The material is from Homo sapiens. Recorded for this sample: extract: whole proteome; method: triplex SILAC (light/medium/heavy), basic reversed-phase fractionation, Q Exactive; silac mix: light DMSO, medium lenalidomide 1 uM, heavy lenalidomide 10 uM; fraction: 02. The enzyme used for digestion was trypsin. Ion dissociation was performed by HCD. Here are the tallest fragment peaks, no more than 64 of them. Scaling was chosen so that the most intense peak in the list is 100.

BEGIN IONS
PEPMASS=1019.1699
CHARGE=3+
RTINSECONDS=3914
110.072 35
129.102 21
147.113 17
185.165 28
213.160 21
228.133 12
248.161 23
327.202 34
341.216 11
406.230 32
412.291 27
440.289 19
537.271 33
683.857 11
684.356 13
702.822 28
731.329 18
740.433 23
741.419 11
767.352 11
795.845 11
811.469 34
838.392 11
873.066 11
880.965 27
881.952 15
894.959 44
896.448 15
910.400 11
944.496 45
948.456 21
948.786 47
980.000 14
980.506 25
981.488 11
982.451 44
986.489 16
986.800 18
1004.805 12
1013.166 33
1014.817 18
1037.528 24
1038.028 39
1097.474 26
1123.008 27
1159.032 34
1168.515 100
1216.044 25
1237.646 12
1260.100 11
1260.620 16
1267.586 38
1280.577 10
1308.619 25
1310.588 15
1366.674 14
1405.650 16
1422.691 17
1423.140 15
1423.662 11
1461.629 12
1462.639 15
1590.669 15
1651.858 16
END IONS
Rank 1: VLGGLGKDAPSLEEVEGHVADGSATEMGTTK
Confidence: very high
Elemental formula: C128H211N35O49S; Calculated mass: 3054.4816 Da; Error: +2.1 ppm; Intensity explained: 75%; Cleavages seen: 20 of 30; From protein: Condensin complex subunit 2 (NCAPH, Q15003); Protein positions: 179-209; Protein's organism: Homo sapiens; Observed mass: 3054.488 Da; Order not fixed by the main ion series: V1-L2, G6-K7, P10-E14, G22-S23, T25-E26, G28-T29
Peak annotations:
immonium H	110.07
y1-H2O	129.10
y1	147.11
a2	185.17
b2	213.16
LGG internal	228.13
y2	248.16
b4	327.20
LGGL internal	341.22
y4	406.23
a5	412.29
b5	440.29
y5	537.27
b14^2	683.86
b14^2 iso1	684.36
y14^2	702.82
y15^2	731.33
b8	740.43
y7	767.35
y16^2	795.85
b9	811.47
y8	838.39
b18^2	894.96
b19^2	944.50
y29^3	948.46
y29^3 iso1	948.79
b20^2	980.00
b20^2 iso1	980.51
y10	982.45
precursor-H2O^3	1013.17
b21^2	1037.53
b21^2 iso1	1038.03
y11	1097.47
y22^2	1123.01
y12	1168.52
y24^2	1216.04
b26^2	1260.10
y13	1267.59
y26^2	1308.62
b17	1651.86